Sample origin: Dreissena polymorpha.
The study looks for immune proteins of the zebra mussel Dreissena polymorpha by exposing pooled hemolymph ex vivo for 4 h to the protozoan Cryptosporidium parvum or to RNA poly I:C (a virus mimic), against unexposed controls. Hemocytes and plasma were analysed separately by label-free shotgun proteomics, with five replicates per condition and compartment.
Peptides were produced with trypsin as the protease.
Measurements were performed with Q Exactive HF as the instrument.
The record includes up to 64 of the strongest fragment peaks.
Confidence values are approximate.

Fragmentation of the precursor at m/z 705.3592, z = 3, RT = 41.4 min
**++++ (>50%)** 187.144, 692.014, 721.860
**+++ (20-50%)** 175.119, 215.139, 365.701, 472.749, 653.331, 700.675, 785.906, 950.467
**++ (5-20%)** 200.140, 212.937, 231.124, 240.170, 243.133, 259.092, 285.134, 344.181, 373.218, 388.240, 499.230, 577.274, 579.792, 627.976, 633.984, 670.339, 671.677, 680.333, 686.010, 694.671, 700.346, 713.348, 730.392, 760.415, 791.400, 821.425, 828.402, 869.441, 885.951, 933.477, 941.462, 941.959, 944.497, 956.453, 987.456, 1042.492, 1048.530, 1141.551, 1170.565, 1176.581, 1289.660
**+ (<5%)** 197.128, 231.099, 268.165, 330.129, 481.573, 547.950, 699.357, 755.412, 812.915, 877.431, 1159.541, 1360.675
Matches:
1) TLEEAKHFVDVDVNEGRR [99%]
Mods: none; Molecular formula: C90H144N28O31; Calculated monoisotopic mass: 2113.0552 Da; Error: +0.3 ppm; Share of listed intensity explained: 70%; Cleavages seen: 12 of 17; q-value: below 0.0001; From protein: Uncharacterized protein (DPMN_130614, A0A9D4HBB2); Protein positions: 125-142; Taxon: Dreissena polymorpha; Residues the ladder does not order: V9-D10, V11-D12, V13-E15, G16-R17
Marked peaks: 175.12 [y1]; 187.14 [a2]; 197.13 [b2-H2O]; 200.14 [internal AK]; 215.14 [b2]; 231.10 [internal EE-CO]; 243.13 [internal LE]; 259.09 [internal EE]; 285.13 [internal HF]; 330.13 [internal EEA]; 344.18 [b3]; 365.70 [y6^2]; 388.24 [y3]; 472.75 [y8^2]; 499.23 [internal HFVD]; 577.27 [b10-NH3^2]; 579.79 [y10^2]; 633.98 [y16^3]; 653.33 [y11^2]; 671.68 [y17^3]; 699.36 [prec-H2O^3]; 713.35 [y12-NH3^2]; 721.86 [y12^2]; 730.39 [y6]; 785.91 [y13^2]; 791.40 [b7-H2O]; 812.92 [y14-NH3^2]; 821.43 [y14^2]; 828.40 [y7-NH3]; 877.43 [y15-NH3^2]; 885.95 [y15^2]; 941.46 [y16-H2O^2]; 941.96 [y16-NH3^2]; 944.50 [y8]; 950.47 [y16^2]; 1042.49 [y9-NH3]; 1141.55 [y10-NH3]; 1170.57 [b10]